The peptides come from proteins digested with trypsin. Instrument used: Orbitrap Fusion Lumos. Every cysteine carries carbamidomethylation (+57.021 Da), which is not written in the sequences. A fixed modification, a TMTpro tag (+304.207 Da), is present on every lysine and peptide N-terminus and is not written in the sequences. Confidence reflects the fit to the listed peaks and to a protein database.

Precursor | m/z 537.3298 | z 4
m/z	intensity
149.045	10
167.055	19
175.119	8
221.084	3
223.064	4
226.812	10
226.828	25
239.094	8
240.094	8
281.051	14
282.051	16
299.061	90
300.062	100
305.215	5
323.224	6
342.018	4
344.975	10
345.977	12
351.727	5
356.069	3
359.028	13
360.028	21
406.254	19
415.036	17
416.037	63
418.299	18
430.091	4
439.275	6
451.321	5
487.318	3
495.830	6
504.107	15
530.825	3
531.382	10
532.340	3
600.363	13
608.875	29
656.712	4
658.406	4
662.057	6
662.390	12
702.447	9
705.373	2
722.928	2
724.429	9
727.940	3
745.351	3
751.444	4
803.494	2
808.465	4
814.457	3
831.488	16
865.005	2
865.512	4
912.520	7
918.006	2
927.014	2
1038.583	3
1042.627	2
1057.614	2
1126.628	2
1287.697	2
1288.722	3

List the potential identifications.
IINGEVPEGLKGRR (confident)

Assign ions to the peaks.
175.12 y1; 305.22 tag ion; 406.25 y8+++; 418.30 b1; 439.28 y9+++; 487.32 y6-NH3++; 495.83 y6++; 531.38 b2; 600.36 y8-NH3++; 608.88 y8++; 658.41 y9++; 702.45 b4; 722.93 y10++; 751.44 y11++; 803.49 a5; 808.47 y12++; 814.46 b5-NH3; 831.49 b5; 865.01 y13++; 865.51 y13++ iso1